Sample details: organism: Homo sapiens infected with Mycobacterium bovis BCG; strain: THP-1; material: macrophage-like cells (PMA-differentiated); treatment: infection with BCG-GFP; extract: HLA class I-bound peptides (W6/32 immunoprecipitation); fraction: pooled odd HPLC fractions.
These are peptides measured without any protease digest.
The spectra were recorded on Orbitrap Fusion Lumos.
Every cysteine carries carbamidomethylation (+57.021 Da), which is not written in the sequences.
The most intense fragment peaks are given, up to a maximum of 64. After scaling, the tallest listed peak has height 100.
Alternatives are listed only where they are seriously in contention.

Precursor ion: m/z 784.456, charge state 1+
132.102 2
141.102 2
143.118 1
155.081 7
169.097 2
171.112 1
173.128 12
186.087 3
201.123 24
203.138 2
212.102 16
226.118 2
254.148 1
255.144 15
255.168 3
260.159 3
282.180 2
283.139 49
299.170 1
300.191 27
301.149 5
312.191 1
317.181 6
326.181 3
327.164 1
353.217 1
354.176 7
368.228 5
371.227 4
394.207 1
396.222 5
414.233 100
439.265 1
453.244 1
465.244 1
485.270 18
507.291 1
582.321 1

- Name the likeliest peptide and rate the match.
  SIVAPGGAL, probability 0.99

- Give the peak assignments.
  132.10: y1
203.14: y2
260.16: y3
317.18: y4
414.23: y5
485.27: y6
201.12: b2
300.19: b3
371.23: b4
582.32: b7
299.17: y4-H2O
353.22: b4-H2O
507.29: b6-H2O
173.13: a2
141.10: int AP-CO
143.12: int VA-CO
155.08: int PG
169.10: int AP
171.11: int VA
186.09: int GGA
212.10: int PGG
226.12: int APG
283.14: int APGG

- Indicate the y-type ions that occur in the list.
  y1, y2, y3, y4, y5 and y6.